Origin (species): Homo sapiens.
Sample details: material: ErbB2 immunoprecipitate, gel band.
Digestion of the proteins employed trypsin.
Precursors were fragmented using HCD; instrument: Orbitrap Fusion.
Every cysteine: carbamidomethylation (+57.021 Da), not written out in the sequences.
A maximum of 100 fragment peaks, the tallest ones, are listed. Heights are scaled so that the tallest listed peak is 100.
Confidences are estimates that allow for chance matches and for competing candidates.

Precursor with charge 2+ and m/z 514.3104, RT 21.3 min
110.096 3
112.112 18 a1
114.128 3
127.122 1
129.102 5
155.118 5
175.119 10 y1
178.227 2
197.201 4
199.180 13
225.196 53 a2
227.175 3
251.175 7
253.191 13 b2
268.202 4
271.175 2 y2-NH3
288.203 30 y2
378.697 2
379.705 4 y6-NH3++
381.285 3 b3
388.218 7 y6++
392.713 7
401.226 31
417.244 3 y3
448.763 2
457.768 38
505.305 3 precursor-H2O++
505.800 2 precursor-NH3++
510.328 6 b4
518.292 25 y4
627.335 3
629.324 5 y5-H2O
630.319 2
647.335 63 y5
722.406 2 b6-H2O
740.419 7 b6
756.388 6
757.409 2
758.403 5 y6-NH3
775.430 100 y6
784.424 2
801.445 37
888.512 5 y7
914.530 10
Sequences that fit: {"[+26.0157]-ILKETELR": "40%"}